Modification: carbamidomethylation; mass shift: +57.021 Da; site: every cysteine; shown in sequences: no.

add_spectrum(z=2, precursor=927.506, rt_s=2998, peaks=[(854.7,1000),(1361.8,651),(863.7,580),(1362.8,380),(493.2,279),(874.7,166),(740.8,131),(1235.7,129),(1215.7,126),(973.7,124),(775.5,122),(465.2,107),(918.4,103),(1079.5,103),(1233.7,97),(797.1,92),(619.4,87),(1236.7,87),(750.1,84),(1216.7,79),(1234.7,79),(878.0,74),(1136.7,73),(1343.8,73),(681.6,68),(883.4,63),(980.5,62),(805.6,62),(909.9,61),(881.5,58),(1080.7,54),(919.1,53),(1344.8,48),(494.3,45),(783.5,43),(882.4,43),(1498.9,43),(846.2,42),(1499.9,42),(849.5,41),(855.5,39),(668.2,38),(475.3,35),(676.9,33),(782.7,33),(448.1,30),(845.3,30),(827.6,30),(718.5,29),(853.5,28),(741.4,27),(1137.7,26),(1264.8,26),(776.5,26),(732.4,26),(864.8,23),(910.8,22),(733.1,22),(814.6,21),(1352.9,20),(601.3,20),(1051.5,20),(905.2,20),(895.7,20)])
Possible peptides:
- VGAQHPQYVVRPFIDK | 0.99
Mods: none
Elemental formula: C86H132N24O22
Theoretical neutral mass: 1852.9948 Da
Bond coverage: 12 of 15
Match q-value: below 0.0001
Protein: N-acetylglucosamine-6-phosphate deacetylase (nagA, A0A0H3K7G5)
Residues: 149-164
Neutral mass: 1852.997 Da
Residues whose order the peaks leave open: A3-Q4, P12-I14
Ions assigned: {"465.2": "a_5", "475.3": "b_5-H2O", "493.2": "b_5", "494.3": "b_5+i", "601.3": "y_5-H2O", "619.4": "y_5", "681.6": "y_11^2", "718.5": "b_7", "750.1": "y_12^2", "775.5": "y_6", "776.5": "y_6+i", "797.1": "b_14^2", "849.5": "y_14^2", "853.5": "a_8", "854.7": "b_15^2", "874.7": "y_7", "878.0": "y_15^2", "881.5": "b_8", "918.4": "precursor-H2O^2", "973.7": "y_8", "980.5": "b_9", "1079.5": "b_10", "1080.7": "b_10+i", "1136.7": "y_9", "1137.7": "y_9+i", "1235.7": "b_11", "1236.7": "b_11+i", "1264.8": "y_10", "1343.8": "y_11-H2O", "1361.8": "y_11", "1362.8": "y_11+i", "1498.9": "y_12", "1499.9": "y_12+i"}

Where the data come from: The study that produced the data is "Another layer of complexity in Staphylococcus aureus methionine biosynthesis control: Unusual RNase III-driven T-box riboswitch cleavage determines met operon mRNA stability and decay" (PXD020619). Origin (species): Staphylococcus aureus subsp. aureus str. Newman. Recorded for this sample: strain: Newman; material: cells; medium: chemically defined medium without methionine; treatment: methionine addition after methionine deprivation; dose: 10 mM methionine; time: 60 min after methionine addition; method: Orbitrap Elite, label-free. The proteins were cleaved with trypsin. The fragments were produced by CID. Fragment m/z values are accurate only to about 0.5.